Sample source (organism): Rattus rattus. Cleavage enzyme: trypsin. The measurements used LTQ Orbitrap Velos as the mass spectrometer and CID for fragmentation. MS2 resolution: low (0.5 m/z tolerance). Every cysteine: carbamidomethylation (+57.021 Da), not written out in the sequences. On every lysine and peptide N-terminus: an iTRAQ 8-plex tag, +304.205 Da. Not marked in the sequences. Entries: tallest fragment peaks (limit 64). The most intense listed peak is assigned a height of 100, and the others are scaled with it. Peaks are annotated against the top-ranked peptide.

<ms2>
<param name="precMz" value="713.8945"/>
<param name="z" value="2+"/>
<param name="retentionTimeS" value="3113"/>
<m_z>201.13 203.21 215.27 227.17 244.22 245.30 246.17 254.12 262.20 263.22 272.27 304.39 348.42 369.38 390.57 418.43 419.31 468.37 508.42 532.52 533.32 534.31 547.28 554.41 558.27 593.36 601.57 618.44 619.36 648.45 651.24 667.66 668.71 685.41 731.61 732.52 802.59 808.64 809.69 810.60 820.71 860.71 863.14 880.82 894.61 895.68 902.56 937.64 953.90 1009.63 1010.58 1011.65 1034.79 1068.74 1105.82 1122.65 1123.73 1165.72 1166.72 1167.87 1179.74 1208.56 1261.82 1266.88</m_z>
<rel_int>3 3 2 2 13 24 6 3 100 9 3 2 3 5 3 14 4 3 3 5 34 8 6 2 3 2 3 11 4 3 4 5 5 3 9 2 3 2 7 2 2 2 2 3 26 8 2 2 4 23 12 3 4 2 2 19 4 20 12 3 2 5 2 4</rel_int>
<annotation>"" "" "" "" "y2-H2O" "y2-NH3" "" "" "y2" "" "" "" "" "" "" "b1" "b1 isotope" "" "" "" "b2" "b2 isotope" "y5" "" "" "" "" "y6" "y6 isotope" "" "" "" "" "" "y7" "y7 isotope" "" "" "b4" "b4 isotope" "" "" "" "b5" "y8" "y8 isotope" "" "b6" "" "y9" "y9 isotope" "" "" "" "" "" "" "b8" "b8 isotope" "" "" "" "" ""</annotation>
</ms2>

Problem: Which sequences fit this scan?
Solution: {"IDYIAGLDSR": "very high"}

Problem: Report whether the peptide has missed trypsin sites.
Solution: Count: 0.

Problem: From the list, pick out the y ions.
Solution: y2, y5, y6, y7, y8 and y9.

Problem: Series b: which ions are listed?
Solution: b1, b2, b4, b5, b6 and b8.